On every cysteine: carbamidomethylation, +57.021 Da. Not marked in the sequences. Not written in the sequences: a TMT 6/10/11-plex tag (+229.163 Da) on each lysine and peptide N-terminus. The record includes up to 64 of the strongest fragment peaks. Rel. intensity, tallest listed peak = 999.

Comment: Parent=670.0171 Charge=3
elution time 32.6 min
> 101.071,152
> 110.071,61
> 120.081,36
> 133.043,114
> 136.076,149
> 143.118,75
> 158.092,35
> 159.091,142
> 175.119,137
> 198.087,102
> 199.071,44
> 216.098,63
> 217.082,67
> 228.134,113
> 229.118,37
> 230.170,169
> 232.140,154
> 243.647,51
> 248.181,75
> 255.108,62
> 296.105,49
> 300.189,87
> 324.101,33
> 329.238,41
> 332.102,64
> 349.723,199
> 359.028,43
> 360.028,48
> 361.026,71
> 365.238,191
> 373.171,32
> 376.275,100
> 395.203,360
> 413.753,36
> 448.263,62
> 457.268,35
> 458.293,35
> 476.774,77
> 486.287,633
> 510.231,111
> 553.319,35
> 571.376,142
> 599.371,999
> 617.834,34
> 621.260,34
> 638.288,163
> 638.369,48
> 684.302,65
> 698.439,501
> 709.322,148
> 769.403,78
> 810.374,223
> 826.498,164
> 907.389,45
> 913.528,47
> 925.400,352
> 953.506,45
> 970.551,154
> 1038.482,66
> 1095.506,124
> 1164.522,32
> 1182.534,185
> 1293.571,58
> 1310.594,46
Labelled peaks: 175.119 [y1 +R] | 232.140 [y2 +G] | 395.203 [y3 +Y] | 510.231 [y4 +D] | 638.288 [y5 +Q] | 709.322 [y6 +A] | 810.374 [y7 +T] | 925.400 [y8 +D] | 1038.482 [y9 +I] | 1095.506 [y10 +G] | 1182.534 [y11 +S] | 1310.594 [y12 +Q] | 486.287 [b3 +AGQ] | 599.371 [b4 +I] | 698.439 [b5 +V] | 826.498 [b6 +Q] | 913.528 [b7 +S] | 970.551 [b8 +G] | 158.092 [y1-17] | 621.260 [y5-17] | 907.389 [y8-18] | 1164.522 [y11-18] | 1293.571 [y12-17] | 458.293 [a3] | 571.376 [a4] | 198.087 [int. QS-18] | 199.071 [int. DT-18] | 216.098 [int. QS] | 217.082 [int. DT] | 228.134 [int. VQ] | 229.118 [int. ID] | 373.171 [int. SGID] | 101.071 [immonium Q] | 136.076 [immonium Y] | 230.170 [tag ion]
Match: AGQIVQSGIDTAQDYGR, probability 0.99
Modifications: only the fixed ones
Formula: C82[13C]4H139N24[15N]O30
Calculated monoisotopic mass: 2007.0224 Da
Precursor mass error: +3.5 ppm
Explained intensity: 74%
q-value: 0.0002
Neutral mass: 2007.029 Da

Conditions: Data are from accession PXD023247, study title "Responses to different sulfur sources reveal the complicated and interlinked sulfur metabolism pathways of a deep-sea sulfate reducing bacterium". Taxon: Oceanidesulfovibrio marinus. Sample details: run type: fraction series; strain: CS1; material: cells. Peptides were generated by digestion with trypsin. Peptides were fragmented with HCD and the spectra were recorded on Q Exactive Plus.